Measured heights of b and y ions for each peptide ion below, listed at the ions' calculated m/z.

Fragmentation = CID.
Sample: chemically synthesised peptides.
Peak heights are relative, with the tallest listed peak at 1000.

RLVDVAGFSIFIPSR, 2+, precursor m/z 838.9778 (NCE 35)
262.1510/6 y2
270.1924/9 b2
356.2110/13 b7++
359.2037/70 y3
369.2609/58 b3
410.2398/12 y7++
472.2878/33 y4
473.2613/26 b9++
483.7740/16 y8++
484.2878/662 b4
512.2847/21 y9++
529.8033/12 b10++
583.3562/46 b5
597.3375/28 y11++
603.3375/22 b11++
619.3562/42 y5
654.3933/44 b6
704.3852/48 y13++
708.4059/58 b13++
711.4148/60 b7
732.4403/68 y6
760.9272/28 y14++
819.4723/58 y7
858.4832/23 b8
945.5153/44 b9
966.5407/31 y8
1023.5622/82 y9
1058.5994/79 b10
1094.5994/141 y10
1193.6677/1000 y11
1205.6677/86 b11
1308.6947/70 y12
1318.7518/199 b12
1407.7631/34 y13
1415.8046/17 b13
1502.8365/69 b14
1520.8472/106 y14

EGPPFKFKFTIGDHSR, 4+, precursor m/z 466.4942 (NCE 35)
172.0838/1 y4+++
175.1190/22 y1
187.0713/53 b2
191.0910/45 y5+++
200.1086/196 y3++
228.7856/10 y6+++
257.6221/29 y4++
262.1510/179 y2
262.4682/179 y7+++
284.1241/1 b3
286.1328/140 y5++
311.4910/155 y8+++
328.6738/1 b6++
342.6748/230 y6++
354.1893/65 y9+++
360.1955/1 b9+++
393.1987/224 y7++
393.8781/67 b10+++
399.2099/179 y3
402.2080/6 b7++
403.2121/121 y10+++
431.5728/8 b11+++
445.9105/105 y11+++
450.5799/34 b12+++
466.7329/20 y8++
488.9222/78 b13+++
494.9333/481 y12+++
514.2368/66 y4
527.2842/1000 y13+++
530.7803/144 y9++
539.7897/31 b9++
559.6351/207 y14+++
563.6192/45 b15+++
571.2583/309 y5
578.6423/59 y15+++
590.3135/18 b10++
604.3146/96 y10++
646.8555/6 b11++
656.3402/6 b6
668.3621/60 y11++
684.3423/95 y6
732.8797/50 b13++
741.8962/23 y12++
785.3900/194 y7
801.4092/5 b14++
803.4086/15 b7
931.5036/6 b8
932.4584/13 y8
1060.5535/1 y9

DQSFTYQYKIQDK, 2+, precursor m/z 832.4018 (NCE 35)
244.0928/44 b2
262.1397/68 y2
331.1248/48 b3
390.1983/128 y3
461.7533/8 y7++
478.1932/11 b4
503.2824/319 y4
543.2849/65 y8++
579.2409/57 b5
593.8088/87 y9++
631.3774/194 y5
637.8062/8 b10++
667.3430/244 y10++
701.8355/128 b11++
710.8590/648 y11++
742.3043/57 b6
759.3490/61 b12++
774.8883/1000 y12++
794.4407/366 y6
870.3629/39 b7
922.4993/308 y7
1033.4261/103 b8
1085.5626/434 y8
1161.5211/30 b9
1186.6102/508 y9
1274.6052/356 b10
1333.6787/155 y10
1402.6637/151 b11
1420.7107/209 y11
1517.6907/169 b12

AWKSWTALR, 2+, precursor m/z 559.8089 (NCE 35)
175.1190/48 y1
237.1290/1 b4++
258.1237/148 b2
288.2030/27 y2
330.1686/3 b5++
359.2401/64 y3
367.2032/7 y6++
380.6925/1 b6++
386.2187/58 b3
416.2110/4 b7++
431.2507/680 y7++
460.2878/168 y4
473.2507/123 b4
524.2903/209 y8++
646.3671/295 y5
659.3300/37 b5
733.3992/1000 y6
760.3777/16 b6
831.4148/13 b7
861.4941/289 y7
944.4988/34 b8
1047.5735/1 y8